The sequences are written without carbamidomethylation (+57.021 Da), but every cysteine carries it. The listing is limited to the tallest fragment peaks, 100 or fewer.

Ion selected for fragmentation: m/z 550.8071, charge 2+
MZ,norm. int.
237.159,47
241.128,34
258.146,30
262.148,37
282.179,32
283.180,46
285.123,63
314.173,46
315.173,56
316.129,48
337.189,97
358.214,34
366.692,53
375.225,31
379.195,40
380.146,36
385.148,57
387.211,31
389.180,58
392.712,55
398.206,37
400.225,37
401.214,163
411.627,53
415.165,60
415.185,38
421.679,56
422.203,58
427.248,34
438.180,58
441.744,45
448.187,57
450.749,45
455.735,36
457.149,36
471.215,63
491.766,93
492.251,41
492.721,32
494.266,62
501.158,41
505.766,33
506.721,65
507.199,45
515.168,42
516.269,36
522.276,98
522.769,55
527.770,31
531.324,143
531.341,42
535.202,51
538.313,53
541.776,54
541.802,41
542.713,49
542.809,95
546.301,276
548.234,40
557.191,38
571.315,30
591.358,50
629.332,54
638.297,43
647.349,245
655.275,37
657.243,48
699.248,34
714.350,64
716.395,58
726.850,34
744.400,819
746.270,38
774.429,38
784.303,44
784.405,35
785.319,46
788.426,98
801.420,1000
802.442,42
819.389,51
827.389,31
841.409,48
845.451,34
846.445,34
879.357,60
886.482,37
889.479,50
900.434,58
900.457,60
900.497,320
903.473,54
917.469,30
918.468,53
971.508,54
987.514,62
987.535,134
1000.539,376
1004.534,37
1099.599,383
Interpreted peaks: 546.301 [y6] | 647.349 [y7 +T] | 744.400 [y8 +P] | 801.420 [y9 +G] | 401.214 [y9++] | 900.497 [y10 +V] | 450.749 [y10++] | 987.514 [y11 +S] | 494.266 [y11++] | 629.332 [y7-H2O] | 315.173 [y7-H2O++] | 784.405 [y9-NH3] | 441.744 [y10-H2O++] | 282.179 [b3-H2O] | 541.802 [prec-H2O++] | 258.146 [int(SAV)]
Proposed peptides:
1. ISVGPTGGSAVR, probability 0.99
PTMs: none
Elemental formula: C46H81N15O16
Calculated mass: 1099.5986 Da
Error: +1.0 ppm
Matched intensity: 40%
Bond coverage: 6 of 11
Protein: Aminotransferase domain protein (CCNA_02496, A0A0H3CAN4)
Precursor neutral mass: 1099.600 Da
Order taken from the database: G7-R12
Probably co-isolated: ALEEQGVISR [z=2] - 314.173 [b3] | 531.324 [y5] | 788.426 [y7] | 917.469 [y8]

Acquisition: Source organism: Caulobacter vibrioides NA1000. Experimental condition: strain: NA1000; medium: PYE. Cleavage enzyme: trypsin. Instrument = timsTOF Pro.